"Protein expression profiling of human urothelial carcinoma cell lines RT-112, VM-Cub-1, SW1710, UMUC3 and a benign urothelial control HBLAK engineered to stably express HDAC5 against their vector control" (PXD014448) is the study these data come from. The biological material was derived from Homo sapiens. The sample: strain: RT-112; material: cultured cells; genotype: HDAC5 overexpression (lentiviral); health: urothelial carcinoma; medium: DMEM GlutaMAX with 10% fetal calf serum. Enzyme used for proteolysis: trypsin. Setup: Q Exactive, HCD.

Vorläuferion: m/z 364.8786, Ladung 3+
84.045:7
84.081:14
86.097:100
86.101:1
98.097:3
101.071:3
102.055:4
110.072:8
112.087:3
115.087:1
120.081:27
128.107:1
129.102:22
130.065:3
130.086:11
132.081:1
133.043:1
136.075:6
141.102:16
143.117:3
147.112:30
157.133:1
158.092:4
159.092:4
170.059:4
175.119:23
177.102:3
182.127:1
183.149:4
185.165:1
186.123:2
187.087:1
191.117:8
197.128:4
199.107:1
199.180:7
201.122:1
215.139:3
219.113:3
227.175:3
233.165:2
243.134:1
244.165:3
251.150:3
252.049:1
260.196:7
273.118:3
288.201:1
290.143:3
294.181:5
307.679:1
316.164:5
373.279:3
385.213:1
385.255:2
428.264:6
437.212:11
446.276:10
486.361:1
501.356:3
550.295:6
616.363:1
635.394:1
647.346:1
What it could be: {"[Carbamidomethyl]-KFLPLFDR": "60%", "K[Carbamidomethyl]FLPLFDR": "5%"}
The site of the modification is ambiguous.
Annotated peaks (best match):
Imm-L/I: 86.10
Imm-F: 120.08
y1: 175.12
Imm-K-NH3: 84.08
y3: 437.21
b3: 446.28
b3-H2O: 428.26
y4: 550.30
b2-NH3: 316.16
y1-NH3: 158.09
y3++: 219.11
y2: 290.14
y2-NH3: 273.12
Imm-R-NH3: 112.09
b1: 186.12
y5: 647.35